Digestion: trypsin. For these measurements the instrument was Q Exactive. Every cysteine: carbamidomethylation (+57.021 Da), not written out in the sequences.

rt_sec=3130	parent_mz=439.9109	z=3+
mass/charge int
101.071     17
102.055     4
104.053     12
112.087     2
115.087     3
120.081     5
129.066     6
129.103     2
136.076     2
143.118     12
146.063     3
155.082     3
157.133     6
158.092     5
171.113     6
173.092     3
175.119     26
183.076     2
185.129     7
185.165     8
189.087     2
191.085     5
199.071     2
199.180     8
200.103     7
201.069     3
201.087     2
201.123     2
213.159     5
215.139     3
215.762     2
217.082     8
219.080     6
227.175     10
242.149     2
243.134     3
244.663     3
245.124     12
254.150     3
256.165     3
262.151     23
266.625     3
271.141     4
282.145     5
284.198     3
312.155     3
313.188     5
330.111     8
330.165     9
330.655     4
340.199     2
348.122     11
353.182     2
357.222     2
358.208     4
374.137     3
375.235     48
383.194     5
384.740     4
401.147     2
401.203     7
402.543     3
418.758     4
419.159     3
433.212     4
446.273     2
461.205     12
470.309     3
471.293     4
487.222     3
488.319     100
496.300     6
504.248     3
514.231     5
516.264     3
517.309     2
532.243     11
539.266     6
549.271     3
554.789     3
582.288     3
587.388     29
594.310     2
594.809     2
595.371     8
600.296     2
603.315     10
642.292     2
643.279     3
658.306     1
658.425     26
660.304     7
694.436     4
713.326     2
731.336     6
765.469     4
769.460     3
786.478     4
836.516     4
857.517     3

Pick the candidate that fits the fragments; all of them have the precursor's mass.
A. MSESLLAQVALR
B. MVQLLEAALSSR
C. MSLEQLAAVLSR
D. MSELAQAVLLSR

D fits best. b and y ions matched: 3 for A, 2 for B, 6 for C and 15 for D.

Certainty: confident, 99%
Annotated peaks:
m/z 175.12: y1
m/z 262.15: y2
m/z 375.24: y3
m/z 488.32: y4
m/z 244.66: y4++
m/z 587.39: y5
m/z 658.43: y6
m/z 786.48: y7
m/z 857.52: y8
m/z 219.08: b2
m/z 348.12: b3
m/z 461.21: b4
m/z 532.24: b5
m/z 660.30: b6
m/z 731.34: b7
m/z 158.09: y1-NH3
m/z 245.12: y2-NH3
m/z 357.22: y3-H2O
m/z 358.21: y3-NH3
m/z 470.31: y4-H2O
m/z 471.29: y4-NH3
m/z 769.46: y7-NH3
m/z 384.74: y7-H2O++
m/z 201.07: b2-H2O
m/z 330.11: b3-H2O
m/z 514.23: b5-H2O
m/z 642.29: b6-H2O
m/z 643.28: b6-NH3
m/z 713.33: b7-H2O
m/z 191.09: a2
m/z 433.21: a4
m/z 504.25: a5
m/z 143.12: int. AV-CO
m/z 157.13: int. LA-CO
m/z 171.11: int. AV
m/z 185.13: int. LA
m/z 185.17: int. VL-CO
m/z 189.09: int. SE-CO
m/z 199.07: int. SE-H2O
m/z 199.18: int. LL-CO
m/z 200.10: int. AQ
m/z 201.12: int. LS
m/z 213.16: int. VL
m/z 215.14: int. EL-CO
m/z 217.08: int. SE
m/z 227.18: int. LL
m/z 243.13: int. EL
m/z 271.14: int. AQA
m/z 284.20: int. AVL
m/z 312.16: int. SEL-H2O
m/z 313.19: int. LAQ
m/z 330.17: int. SEL
m/z 401.20: int. SELA
m/z 101.07: Q immonium
m/z 102.06: E immonium
m/z 104.05: M immonium
m/z 112.09: R-NH3 immonium